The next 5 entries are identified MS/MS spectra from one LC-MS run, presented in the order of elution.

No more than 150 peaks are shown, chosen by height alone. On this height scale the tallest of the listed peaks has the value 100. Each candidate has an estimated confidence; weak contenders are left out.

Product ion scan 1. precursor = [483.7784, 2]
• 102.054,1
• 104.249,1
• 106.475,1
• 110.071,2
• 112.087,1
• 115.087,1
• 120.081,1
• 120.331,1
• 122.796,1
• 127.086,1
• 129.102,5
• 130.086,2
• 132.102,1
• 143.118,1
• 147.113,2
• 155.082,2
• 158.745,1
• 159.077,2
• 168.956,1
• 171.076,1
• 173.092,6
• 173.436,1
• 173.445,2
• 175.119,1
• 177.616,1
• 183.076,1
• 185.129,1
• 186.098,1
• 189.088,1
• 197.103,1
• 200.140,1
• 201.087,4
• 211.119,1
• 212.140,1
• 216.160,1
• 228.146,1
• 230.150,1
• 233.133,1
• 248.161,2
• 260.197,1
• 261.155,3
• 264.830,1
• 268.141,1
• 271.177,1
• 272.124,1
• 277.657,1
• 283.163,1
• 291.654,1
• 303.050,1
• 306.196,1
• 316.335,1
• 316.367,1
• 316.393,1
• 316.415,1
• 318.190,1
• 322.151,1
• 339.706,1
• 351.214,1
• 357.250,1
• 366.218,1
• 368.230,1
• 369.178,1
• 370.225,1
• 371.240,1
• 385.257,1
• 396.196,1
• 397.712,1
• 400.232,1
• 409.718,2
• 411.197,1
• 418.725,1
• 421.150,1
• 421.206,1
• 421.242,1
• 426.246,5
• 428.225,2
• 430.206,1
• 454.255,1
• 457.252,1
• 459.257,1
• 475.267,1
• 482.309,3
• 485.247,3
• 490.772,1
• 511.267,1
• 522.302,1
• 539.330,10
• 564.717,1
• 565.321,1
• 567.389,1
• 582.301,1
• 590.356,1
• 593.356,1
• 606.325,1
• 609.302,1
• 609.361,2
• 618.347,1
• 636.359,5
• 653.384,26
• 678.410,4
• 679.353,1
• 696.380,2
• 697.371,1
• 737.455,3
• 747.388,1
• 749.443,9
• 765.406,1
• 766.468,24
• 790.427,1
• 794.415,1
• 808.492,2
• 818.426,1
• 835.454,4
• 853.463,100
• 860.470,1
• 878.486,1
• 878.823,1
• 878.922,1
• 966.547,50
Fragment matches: precursor (966.547), y7 (766.468), y5 (539.330), y7-NH3 (749.443), a2 (173.092), b2 (201.087), b8 (835.454), y6-NH3 (678.410), b4 (428.225), b8-NH3^2 (409.718), b8-NH3 (818.426), imm E (102.054), imm R-NH3 (112.087), b6^2 (291.654), y8-NH3 (878.486), b7 (679.353), b6 (582.301), y6-NH3^2 (339.706), y3-NH3 (368.230), b3 (272.124), y1 (132.102), y3 (385.257), y5-NH3 (522.302), a4 (400.232), precursor-NH3^2 (475.267), b4-NH3 (411.197), b2-H2O (183.076), int PPR (351.214), y2-NH3 (271.177)
Call: AEARGPPRI [99%]
Modified residues: none
Backbone bonds with an ion: 6 of 8
Protein: Receptor-type tyrosine-protein phosphatase S (PTPRS, Q13332)
Measured neutral mass: 965.542 Da
Order not shown by the fragments: A1-E2, G5-P6
Probable second peptide in the scan: SAAKTFITK, 2+, precursor 483.79. Ions: y1 (147.113), b2 (159.077), y2 (248.161), b5 (459.257), b6 (606.325), y5 (609.361), y6 (737.455), y7 (808.492)

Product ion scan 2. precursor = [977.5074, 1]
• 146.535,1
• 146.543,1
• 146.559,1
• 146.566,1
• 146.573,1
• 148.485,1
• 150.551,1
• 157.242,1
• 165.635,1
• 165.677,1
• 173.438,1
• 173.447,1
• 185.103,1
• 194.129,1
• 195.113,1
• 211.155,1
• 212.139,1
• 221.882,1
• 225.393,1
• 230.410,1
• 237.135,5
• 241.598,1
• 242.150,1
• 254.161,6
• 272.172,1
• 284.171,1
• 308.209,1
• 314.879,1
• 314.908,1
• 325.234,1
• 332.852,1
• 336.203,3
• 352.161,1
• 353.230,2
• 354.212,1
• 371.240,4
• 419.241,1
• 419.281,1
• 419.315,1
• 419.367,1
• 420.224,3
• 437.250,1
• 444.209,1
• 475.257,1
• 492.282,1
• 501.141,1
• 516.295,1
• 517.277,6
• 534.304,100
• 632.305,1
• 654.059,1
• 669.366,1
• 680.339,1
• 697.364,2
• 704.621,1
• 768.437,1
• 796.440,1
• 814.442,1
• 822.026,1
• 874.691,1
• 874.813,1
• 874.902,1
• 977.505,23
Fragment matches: y4 (534.304), precursor (977.505), int PR (254.161), y4-NH3 (517.277), int PRV (353.230), b7 (697.364), a8 (768.437), y3 (437.250), a7 (669.366), y5-NH3 (632.305), b7-NH3 (680.339), y4-H2O (516.295), b3 (242.150), b8 (796.440), y3-H2O (419.241), b5 (444.209)
Call: AAVSDPRVY [90%]
Modified residues: none
Backbone bonds with an ion: 5 of 8
Measured neutral mass: 976.500 Da
Order not shown by the fragments: A1-V3, S4-D5

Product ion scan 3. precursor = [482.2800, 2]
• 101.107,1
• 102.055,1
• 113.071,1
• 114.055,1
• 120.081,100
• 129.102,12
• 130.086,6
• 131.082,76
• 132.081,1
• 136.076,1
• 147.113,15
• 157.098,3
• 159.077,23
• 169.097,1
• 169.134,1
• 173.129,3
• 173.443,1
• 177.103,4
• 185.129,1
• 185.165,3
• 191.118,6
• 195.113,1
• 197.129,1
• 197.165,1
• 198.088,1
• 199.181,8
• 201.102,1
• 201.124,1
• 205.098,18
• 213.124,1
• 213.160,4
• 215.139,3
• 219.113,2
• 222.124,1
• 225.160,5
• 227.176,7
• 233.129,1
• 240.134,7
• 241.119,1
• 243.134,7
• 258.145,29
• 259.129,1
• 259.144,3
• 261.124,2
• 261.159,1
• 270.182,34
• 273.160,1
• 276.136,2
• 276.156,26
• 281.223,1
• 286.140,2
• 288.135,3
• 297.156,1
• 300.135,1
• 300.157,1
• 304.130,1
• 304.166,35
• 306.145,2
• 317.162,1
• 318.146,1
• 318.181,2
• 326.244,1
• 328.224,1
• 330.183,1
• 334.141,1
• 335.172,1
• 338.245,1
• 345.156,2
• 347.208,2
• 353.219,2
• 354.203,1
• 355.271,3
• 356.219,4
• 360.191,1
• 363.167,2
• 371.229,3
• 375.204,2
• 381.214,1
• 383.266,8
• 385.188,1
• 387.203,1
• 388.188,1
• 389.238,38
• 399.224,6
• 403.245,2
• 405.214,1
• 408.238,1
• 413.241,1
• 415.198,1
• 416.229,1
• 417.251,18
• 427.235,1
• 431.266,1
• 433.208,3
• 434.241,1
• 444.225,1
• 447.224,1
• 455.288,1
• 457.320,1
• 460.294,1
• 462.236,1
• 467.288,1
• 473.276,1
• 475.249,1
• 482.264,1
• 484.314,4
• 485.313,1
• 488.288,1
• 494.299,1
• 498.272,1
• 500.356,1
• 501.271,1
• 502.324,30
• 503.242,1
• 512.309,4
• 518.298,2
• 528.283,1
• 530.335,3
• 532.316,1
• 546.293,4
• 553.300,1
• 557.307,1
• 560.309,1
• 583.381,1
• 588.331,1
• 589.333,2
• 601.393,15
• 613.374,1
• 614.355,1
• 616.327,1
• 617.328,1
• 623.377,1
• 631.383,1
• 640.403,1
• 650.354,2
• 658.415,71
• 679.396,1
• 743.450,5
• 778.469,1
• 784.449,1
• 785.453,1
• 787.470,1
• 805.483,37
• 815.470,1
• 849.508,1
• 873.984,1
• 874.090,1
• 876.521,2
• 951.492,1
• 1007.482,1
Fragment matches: imm F (120.081), a2 (131.082), y6 (658.415), y3 (389.238), y7 (805.483), int FGV (304.166), int GVI (270.182), y4 (502.324), y2-H2O (258.145), y2 (276.156), b2 (159.077), int FG (205.098), int FGVI (417.251), y1 (147.113), y5 (601.393), y1-H2O (129.102), int GVII (383.266), int II-CO (199.181), int II (227.176), int IE (243.134), y1-NH3 (130.086), int AF-CO (191.118), int VI (213.160), int FG-CO (177.103), y4-H2O (484.314), int IIE (356.219), int VI-CO (185.165), int IE-CO (215.139), int GV (157.098), b3-H2O (288.135), y3-H2O (371.229), b4 (363.167), int AF (219.113), b4-H2O (345.156), y8 (876.521), int AFG (276.136), int AFGV (375.204), b3 (306.145), y7^2 (403.245), b5-H2O (444.225), y4-H2O 13C (485.313), int VII (326.244), b5 (462.236), a5 (434.241), y7-H2O (787.470), int VIIE (455.288), y6-H2O (640.403), b6-H2O (557.307), imm E (102.055), y2-NH3 (259.129), a4 (335.172), precursor-H2O^2 (473.276), imm K (101.107), y5-H2O (583.381)
Call: SAFGVIIEK [99%]
Modified residues: none
Backbone bonds with an ion: 8 of 8
Measured neutral mass: 962.545 Da
Order not shown by the fragments: none

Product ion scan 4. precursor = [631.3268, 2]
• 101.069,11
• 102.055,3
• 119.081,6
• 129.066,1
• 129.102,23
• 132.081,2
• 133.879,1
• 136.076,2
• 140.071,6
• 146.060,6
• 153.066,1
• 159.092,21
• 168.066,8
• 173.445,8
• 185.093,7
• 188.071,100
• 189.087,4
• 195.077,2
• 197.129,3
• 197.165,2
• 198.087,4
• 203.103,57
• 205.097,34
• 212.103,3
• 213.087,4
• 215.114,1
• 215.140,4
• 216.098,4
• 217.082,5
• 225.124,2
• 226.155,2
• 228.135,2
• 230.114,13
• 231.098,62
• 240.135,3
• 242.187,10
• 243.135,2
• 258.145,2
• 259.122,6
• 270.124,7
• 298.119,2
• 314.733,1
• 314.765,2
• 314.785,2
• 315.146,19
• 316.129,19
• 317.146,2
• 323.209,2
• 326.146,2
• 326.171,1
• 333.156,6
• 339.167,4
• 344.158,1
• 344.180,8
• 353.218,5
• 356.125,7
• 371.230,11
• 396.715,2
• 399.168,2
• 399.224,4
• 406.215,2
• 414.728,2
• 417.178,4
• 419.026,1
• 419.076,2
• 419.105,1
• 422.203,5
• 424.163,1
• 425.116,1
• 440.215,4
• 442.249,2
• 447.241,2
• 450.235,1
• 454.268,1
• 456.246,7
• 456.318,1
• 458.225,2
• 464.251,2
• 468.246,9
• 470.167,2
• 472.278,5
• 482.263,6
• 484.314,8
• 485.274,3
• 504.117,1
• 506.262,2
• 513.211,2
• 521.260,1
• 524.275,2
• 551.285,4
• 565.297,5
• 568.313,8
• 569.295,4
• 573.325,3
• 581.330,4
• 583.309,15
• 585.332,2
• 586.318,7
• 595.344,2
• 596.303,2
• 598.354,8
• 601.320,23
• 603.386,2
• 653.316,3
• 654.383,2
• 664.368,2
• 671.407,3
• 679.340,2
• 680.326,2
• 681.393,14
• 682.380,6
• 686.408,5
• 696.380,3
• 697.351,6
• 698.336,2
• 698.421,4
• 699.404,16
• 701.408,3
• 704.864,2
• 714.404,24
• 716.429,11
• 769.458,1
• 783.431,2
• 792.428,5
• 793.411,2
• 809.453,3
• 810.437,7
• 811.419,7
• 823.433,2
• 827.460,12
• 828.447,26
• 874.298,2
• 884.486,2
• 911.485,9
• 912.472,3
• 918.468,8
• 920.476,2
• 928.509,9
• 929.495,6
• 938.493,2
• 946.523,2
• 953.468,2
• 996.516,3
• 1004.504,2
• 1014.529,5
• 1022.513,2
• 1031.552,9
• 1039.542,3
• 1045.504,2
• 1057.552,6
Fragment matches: b2 (231.098), a2 (203.103), y1 (205.097), b7 (828.447), b6 (714.404), b5 (601.320), imm W (159.092), y2-NH3 (316.129), y2-H2O (315.146), b5-H2O (583.309), int TQ (230.114), int ELK (371.230), int LK (242.187), b8-H2O (911.485), y8 (1031.552), int LKEL (484.314), b3 (344.180), y7 (918.468), b8-H2O^2 (456.246), b7-NH3 (811.419), b7-H2O (810.437), b9 (1057.552), b8 (929.495), y2 (333.156), a6 (686.408), int ELK-H2O (353.218), b4 (472.278), y8-NH3 (1014.529), int NT (216.098), y3-NH3 (417.178), int EL-CO (215.140), int NT-H2O (198.087), b2-H2O (213.087), imm E (102.055), int KE-H2O (240.135), b8-NH3 (912.472), a5 (573.325), int TQ-H2O (212.103), int KELN (485.274), b9-H2O (1039.542), int KE (258.145), int EL-H2O (225.124), int ELNT (458.225), b7-NH3^2 (406.215), int EL (243.135), int LN (228.135), int NTQ-H2O (326.146), b7^2 (414.728), b4-H2O (454.268), int NTQ (344.158), b3-H2O (326.171)
Call: TELKELNTQW [99%]
Modified residues: none
Backbone bonds with an ion: 8 of 9
Protein: Dystrophin (DMD, P11532)
Measured neutral mass: 1260.639 Da
Order not shown by the fragments: T1-E2

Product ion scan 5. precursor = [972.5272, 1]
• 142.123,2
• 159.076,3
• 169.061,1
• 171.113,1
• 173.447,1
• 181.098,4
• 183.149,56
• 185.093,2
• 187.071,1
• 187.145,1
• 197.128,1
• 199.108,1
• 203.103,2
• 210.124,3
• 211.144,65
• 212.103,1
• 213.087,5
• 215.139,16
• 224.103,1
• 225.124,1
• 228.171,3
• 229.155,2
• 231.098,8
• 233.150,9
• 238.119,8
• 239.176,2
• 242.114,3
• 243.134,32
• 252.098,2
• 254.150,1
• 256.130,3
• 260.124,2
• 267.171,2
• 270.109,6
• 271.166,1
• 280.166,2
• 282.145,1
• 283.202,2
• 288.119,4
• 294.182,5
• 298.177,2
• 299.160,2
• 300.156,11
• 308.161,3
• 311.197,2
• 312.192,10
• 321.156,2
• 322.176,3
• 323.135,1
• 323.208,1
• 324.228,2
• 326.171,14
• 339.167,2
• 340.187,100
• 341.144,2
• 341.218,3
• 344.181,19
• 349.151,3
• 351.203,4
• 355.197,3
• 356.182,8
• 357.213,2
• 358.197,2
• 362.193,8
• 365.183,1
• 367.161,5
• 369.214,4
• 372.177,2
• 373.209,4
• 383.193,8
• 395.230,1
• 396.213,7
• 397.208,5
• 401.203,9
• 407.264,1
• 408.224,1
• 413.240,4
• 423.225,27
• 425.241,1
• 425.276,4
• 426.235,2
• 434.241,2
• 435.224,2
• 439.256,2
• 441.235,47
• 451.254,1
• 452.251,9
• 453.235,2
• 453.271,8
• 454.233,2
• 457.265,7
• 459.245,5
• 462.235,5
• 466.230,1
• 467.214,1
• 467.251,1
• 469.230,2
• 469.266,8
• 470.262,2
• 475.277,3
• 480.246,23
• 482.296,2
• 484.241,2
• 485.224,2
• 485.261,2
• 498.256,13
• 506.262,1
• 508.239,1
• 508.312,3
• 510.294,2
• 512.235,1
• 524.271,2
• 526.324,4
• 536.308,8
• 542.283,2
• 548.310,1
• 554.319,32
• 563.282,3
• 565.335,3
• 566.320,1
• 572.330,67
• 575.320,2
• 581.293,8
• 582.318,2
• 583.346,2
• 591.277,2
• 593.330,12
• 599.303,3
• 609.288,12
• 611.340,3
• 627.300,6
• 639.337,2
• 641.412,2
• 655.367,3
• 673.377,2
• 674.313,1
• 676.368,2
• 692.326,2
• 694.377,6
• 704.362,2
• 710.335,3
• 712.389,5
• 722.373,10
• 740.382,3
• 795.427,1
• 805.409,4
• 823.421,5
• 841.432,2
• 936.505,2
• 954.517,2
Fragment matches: int PLE (340.187), y5 (572.330), int TPLE (441.235), b2 (243.134), y5-H2O (554.319), b5-H2O (480.246), y3-H2O (344.181), a2 (215.139), b5 (498.256), b6-H2O (593.330), b3 (300.156), int TPL (312.192), b7-H2O (722.373), y2 (233.150), b4 (401.203), int GTP-H2O (238.119), b4-H2O (383.193), y3 (362.193), y4-H2O (457.265), int EGT-H2O (270.109), y7-H2O (712.389), b8-H2O (823.421), int TPL-H2O (294.182), int GTPL (369.214), int EGT (288.119), a4 (373.209), b7 (740.382), b6 (611.340), int GTP (256.130), y4 (475.277), int PLE-H2O (322.176), y6-H2O (655.367), y6 (673.377), a6 (583.346), precursor-H2O (954.517), a5 (470.262), b8 (841.432)
Call: IEGTPLETI [99%]
Modified residues: none
Backbone bonds with an ion: 7 of 8
Protein: NADH dehydrogenase [ubiquinone] 1 beta subcomplex subunit 3 (NDUFB3, O43676)
Measured neutral mass: 971.520 Da
Order not shown by the fragments: I1-E2

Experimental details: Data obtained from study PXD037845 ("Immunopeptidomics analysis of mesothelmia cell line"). Material from Homo sapiens was analysed. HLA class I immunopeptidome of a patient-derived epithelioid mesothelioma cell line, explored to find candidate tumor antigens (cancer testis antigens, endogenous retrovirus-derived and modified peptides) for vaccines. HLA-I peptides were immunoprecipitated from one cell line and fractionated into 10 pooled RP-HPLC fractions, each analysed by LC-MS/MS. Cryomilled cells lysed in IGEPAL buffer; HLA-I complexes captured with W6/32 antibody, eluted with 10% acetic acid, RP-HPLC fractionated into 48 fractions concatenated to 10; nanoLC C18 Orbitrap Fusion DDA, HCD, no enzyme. Take into account that no protease digestion was applied to these peptides. Data were collected on Orbitrap Fusion.